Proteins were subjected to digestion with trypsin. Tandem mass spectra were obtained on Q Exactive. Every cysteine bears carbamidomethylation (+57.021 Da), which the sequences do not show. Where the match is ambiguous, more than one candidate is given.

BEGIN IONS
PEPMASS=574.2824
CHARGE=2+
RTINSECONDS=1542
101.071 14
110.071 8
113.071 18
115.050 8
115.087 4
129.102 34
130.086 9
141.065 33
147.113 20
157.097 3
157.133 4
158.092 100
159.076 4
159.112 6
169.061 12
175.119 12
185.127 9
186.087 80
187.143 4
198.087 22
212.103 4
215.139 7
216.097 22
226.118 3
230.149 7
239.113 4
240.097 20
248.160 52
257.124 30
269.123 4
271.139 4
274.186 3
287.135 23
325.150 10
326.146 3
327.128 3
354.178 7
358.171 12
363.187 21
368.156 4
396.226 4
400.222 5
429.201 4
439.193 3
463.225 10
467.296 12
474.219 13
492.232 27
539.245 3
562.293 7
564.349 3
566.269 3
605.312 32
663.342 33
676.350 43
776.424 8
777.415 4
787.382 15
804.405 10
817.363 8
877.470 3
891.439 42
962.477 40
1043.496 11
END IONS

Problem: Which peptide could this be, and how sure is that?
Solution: NAASQALEDTK [very strong]

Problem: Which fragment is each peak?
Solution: 147.11 y1+, 248.16 y2+, 363.19 y3+, 492.23 y4+, 605.31 y5+, 676.35 y6+, 804.41 y7+, 891.44 y8+, 962.48 y9+, 186.09 b2+, 257.12 b3+, 129.10 y1-H2O+, 130.09 y1-NH3+, 230.15 y2-H2O+, 474.22 y4-H2O+, 787.38 y7-NH3+, 169.06 b2-NH3+, 239.11 b3-H2O+, 240.10 b3-NH3+, 326.15 b4-H2O+, 327.13 b4-NH3+, 158.09 a2+, 141.07 AS-H2O internal, 157.13 AL-CO internal, 159.08 AS internal, 185.13 AL internal, 198.09 SQ-H2O internal, 216.10 SQ internal, 269.12 ASQ-H2O internal, 287.14 ASQ internal, 358.17 AASQ internal, 101.07 Q immonium

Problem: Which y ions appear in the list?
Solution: y1, y2, y3, y4, y5, y6, y7, y8 and y9.

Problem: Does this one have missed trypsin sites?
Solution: None.

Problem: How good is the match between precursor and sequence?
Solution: By calculation the m/z is 574.2831, which means an error of -1.2 ppm.

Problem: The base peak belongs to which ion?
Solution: That's a2+ at m/z 158.092, in other words the first 2 residues (NA), charge 1+, minus CO.